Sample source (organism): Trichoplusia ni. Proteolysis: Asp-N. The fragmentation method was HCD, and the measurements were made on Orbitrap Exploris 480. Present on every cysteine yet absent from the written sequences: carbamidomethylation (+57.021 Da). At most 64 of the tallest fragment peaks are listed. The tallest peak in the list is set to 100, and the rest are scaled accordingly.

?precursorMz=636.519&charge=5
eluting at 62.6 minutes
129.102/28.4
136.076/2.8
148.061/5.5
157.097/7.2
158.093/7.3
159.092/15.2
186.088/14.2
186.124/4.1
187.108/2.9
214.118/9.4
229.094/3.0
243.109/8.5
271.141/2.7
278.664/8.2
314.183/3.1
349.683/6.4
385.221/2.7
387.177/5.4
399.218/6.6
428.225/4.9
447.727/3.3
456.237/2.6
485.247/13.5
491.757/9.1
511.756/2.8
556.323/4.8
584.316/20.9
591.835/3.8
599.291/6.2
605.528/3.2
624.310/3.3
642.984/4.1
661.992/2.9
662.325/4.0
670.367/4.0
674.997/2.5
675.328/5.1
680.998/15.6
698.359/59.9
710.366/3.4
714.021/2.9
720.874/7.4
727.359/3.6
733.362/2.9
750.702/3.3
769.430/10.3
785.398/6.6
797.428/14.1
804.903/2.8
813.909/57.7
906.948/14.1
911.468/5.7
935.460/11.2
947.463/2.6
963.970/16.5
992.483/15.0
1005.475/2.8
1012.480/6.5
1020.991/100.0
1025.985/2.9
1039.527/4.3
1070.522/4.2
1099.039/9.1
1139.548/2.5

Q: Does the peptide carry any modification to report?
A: The answer is no.

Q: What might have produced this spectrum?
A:
* DRGVGVNVNAGVGGGGWGEEEERKPRPIGTE	confident, 99%

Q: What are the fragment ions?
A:
int GV-CO	129.102
y1	148.061
int GV	157.097
int NA-CO	158.093
imm. W	159.092
int NA	186.088
int VN-CO	186.124
int VN	214.118
int GGGG	229.094
int NAG	243.109
int GVN	271.141
b7²⁺	349.683
b8²⁺	399.218
b4	428.225
b9-NH3²⁺	447.727
b9²⁺	456.237
b5	485.247
b10²⁺	491.757
b11-NH3²⁺	511.756
a6	556.323
b6	584.316
y10²⁺	591.835
y17³⁺	642.984
y18³⁺	661.992
y18³⁺ iso1	662.325
a7	670.367
b16-NH3²⁺	675.328
y19³⁺	680.998
b7	698.359
y20³⁺	714.021
y12²⁺	720.874
a8	769.430
y13²⁺	785.398
b8	797.428
y14-H2O²⁺	804.903
y14²⁺	813.909
y15²⁺	906.948
b9	911.468
y16²⁺	935.460
y17²⁺	963.970
y18²⁺	992.483
y19-NH3²⁺	1012.480
y19²⁺	1020.991
b11	1039.527
y20²⁺	1070.522
y21²⁺	1099.039

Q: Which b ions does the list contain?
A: b4, b5, b6, b7, b8, b9, b10 and b11.

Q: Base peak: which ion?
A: Peak m/z 1020.991 -> y19²⁺: the last 19 residues (GGGGWGEEEERKPRPIGTE), charge 2+.